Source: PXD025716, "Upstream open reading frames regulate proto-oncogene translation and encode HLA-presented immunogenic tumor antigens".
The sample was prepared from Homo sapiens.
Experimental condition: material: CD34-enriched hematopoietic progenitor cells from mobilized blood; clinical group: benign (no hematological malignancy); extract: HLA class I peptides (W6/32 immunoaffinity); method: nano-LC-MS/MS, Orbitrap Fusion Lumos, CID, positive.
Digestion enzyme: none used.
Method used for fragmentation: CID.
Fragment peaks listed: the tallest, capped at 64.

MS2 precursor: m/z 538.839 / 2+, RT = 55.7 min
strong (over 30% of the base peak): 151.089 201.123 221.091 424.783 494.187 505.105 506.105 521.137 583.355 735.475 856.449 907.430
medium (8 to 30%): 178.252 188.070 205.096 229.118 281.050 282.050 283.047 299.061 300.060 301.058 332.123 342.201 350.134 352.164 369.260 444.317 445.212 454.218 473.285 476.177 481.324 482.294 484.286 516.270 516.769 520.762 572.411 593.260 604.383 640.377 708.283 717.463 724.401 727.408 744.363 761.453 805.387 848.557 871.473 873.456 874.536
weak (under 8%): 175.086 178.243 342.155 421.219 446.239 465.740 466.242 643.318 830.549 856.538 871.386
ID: DIIYKKIAL, probability 99%
Formula: C52H89N11O13 | Matched intensity: 22% | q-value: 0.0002 | Protein match: Nipped-B-like protein (NIPBL, Q6KC79) | Position in protein: 2770-2778 | Species: Homo sapiens | Observed mass: 1075.663 Da | Residues whose order the peaks leave open: none
Ions assigned:
ion	m/z
y4	444.317
y5	572.411
y6	735.475
y7	848.557
y7++	424.783
y8++	481.324
b2	229.118
b3	342.201
b6	761.453
b7	874.536
b8++	473.285
a2	201.123